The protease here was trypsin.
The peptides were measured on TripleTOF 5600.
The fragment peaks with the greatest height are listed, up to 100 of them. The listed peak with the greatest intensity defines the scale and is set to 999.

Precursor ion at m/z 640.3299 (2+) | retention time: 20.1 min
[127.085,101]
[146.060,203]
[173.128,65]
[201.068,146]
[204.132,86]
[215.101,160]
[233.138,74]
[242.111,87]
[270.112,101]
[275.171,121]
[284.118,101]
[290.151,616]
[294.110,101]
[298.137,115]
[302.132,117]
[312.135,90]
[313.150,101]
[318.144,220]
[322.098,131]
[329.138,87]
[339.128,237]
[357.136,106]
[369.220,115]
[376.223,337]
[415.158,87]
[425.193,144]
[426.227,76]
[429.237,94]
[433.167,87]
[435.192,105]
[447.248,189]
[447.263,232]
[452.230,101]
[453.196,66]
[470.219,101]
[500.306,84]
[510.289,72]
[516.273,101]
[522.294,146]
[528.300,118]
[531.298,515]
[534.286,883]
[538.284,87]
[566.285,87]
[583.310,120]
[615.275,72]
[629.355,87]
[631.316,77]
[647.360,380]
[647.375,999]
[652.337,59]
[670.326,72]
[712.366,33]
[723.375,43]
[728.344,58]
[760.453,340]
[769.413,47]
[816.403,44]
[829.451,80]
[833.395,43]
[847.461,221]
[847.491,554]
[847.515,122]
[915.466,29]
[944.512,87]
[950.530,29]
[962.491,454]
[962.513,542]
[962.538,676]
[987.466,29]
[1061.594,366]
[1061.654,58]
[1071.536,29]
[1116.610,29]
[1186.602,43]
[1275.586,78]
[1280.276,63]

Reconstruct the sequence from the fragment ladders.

The precursor sits at m/z 640.3299 with charge 2+, so the neutral mass is 1278.645 Da.

y ladder (C-terminus first), start = water + proton (19.018):
y2 204.132: +185.114 = tentatively G + K, order unknown
y3 275.171: +71.039 = A
y4 376.223: +101.052 = T
y5 447.263: +71.040 = A
y6 534.286: +87.023 = S
y7 647.375: +113.089 = L/I
y8 760.453: +113.078 = L/I
y9 847.491: +87.038 = S
y10 962.513: +115.022 = D
y11 1061.594: +99.081 = V
What remains between the final y ion and the whole peptide (MH+)? 218.06 = tentatively A + M(+15.99), or M + S, order unknown

b series, read from the N-terminus, starting from a proton (1.007):
b2 318.144: +317.137 = tentatively M + W, order unknown
b3 433.167: +115.023 = D
b(n) 833.395: +400.228 = an unassigned stretch

From these steps alone: [218.06]VDSLLSATA[185.114]. L = Leu or Ile.

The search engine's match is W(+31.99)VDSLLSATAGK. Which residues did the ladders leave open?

W(+31.99) accounts for the 218.06 gap (calc. 218.069).
GK accounts for the 185.114 gap (calc. 185.116).
Whole peptide: calculated 1278.646 Da, measured 1278.645.

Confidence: high, 90%
Labelled peaks: 647.375 y(7) | 534.286 y(6) | 290.151 a(2) | 847.491 y(9) | 962.513 y(10) | 531.298 y(11)++ | 1061.594 y(11) | 760.453 y(8) | 376.223 y(4) | 447.263 y(5) | 318.144 b(2) | 215.101 internal-VD | 522.294 y(11)-H2O++ | 275.171 y(3) | 302.132 internal-VDS | 516.273 y(6)-H2O | 429.237 internal-DSLL | 415.158 b(3)-H2O | 433.167 b(3) | 629.355 y(7)-H2O | 944.512 y(10)-H2O | 204.132 y(2) | 631.316 precursor-H2O++ | 615.275 b(5)-H2O | 833.395 b(7) | 987.466 b(9)-H2O